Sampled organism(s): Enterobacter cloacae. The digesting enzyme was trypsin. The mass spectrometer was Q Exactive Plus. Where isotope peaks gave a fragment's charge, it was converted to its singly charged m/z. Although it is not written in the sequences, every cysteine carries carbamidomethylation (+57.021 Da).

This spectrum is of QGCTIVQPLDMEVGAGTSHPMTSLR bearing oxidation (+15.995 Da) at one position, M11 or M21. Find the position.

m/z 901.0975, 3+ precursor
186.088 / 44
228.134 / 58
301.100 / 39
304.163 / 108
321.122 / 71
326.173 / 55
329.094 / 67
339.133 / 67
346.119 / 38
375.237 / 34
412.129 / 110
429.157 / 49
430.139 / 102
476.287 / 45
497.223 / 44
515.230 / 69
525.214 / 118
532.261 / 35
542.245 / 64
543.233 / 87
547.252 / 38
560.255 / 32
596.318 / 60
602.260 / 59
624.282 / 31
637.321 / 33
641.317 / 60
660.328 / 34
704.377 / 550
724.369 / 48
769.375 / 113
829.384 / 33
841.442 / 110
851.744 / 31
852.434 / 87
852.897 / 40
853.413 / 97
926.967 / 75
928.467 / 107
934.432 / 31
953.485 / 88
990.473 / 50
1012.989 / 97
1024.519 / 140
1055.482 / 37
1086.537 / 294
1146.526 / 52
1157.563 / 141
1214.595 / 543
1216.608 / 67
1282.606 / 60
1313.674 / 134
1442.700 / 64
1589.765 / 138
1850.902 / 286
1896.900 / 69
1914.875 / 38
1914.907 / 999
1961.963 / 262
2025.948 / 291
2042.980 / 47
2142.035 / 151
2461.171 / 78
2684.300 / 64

The modification resides on M11; written in full, QGCTIVQPLDM[Oxidation]EVGAGTSHPMTSLR. What is seen for y6 at 704.377, y10 at 1086.537 and y12 at 1214.595 fits M11 and does not fit M21.

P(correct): 0.99
Peak identities:
b2	186.088
VQ internal	228.134
y5 2+	304.163
PLD internal	326.173
b3-NH3	329.094
b3	346.119
y3	375.237
b4-H2O	429.157
b4-NH3	430.139
y4	476.287
a5	532.261
b5-H2O	542.245
b5-NH3	543.233
b5	560.255
b6-H2O	641.317
y6	704.377
b7-H2O	769.375
y7	841.442
y16 2+	852.897
y8	928.467
y19-H2O 2+	1012.989
y10	1086.537
y11	1157.563
y12	1214.595
y13	1313.674
y14	1442.700
y15	1589.765
y18-H2O	1896.900
y18	1914.907
y19-NH3	2025.948
y19	2042.980
y20	2142.035